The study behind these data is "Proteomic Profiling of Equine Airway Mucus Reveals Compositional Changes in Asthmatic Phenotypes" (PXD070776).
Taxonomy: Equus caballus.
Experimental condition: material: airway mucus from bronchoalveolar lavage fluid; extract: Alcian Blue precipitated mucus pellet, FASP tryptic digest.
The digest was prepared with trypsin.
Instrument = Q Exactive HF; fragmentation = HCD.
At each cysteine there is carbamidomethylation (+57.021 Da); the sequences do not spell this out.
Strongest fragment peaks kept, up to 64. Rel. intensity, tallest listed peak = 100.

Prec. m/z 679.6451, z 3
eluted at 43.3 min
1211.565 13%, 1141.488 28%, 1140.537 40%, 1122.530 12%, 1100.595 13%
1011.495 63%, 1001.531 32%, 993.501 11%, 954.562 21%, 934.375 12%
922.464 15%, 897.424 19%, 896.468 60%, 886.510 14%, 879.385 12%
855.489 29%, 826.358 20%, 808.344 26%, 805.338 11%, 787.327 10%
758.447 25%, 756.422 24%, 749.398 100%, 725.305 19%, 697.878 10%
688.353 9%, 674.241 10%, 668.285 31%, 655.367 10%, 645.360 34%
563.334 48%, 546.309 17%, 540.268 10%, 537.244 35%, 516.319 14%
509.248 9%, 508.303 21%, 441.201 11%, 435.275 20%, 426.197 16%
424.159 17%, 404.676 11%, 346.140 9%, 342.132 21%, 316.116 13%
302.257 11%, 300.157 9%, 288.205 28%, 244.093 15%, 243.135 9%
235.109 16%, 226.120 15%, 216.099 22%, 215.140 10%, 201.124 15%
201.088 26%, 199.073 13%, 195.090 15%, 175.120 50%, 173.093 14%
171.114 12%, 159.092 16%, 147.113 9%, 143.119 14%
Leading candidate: GHNDLMGTAEDFADQFLR
Posterior probability: 99%
Lower-ranked matches: nothing close
Molecular formula: C87H129N25O30S
Protein match: Surfeit locus protein 4 (SURF4, A0A9L0SKY1)
Species: Equus caballus
Observed mass: 2035.913 Da
Order taken from the database: G1-H2, N3-D4, A13-D14
Peak annotations: 173.093 internal-TA, 175.120 y1, 195.090 b2, 201.088 internal-AE, 216.099 internal-DQ-CO, 244.093 internal-DQ, 288.205 y2, 316.116 internal-AED, 404.676 b8-H2O²⁺, 424.159 b4, 435.275 y3, 509.248 a5, 537.244 b5, 546.309 y4-NH3, 563.334 y4, 668.285 b6, 725.305 b7, 749.398 y6, 808.344 b8-H2O, 826.358 b8, 879.385 b9-H2O, 896.468 y7, 1011.495 y8, 1122.530 y9-H2O, 1140.537 y9, 1211.565 y10